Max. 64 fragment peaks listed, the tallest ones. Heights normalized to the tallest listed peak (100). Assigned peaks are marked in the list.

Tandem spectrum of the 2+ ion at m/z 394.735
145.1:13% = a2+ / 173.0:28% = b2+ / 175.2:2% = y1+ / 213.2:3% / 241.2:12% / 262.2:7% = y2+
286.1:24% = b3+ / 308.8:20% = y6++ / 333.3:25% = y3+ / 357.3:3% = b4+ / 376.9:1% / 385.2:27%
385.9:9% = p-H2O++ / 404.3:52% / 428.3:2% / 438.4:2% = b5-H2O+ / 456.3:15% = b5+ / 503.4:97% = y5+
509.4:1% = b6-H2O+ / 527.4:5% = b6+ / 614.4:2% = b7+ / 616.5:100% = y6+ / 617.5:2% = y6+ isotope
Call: TALAVASR
ID confidence: uncertain
Other contenders: TAIAVASR [uncertain]
Leucine and isoleucine cannot be told apart here.
Measured neutral mass: 787.455 Da

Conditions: Experimental condition: organism: Lentimonas sp; material: cells; extract: soluble proteins, in-gel tryptic digest. The digest was prepared with trypsin. Spectra from LTQ Orbitrap, fragmentation method CID. Fragment masses are of low resolution, good to about 0.5 m/z.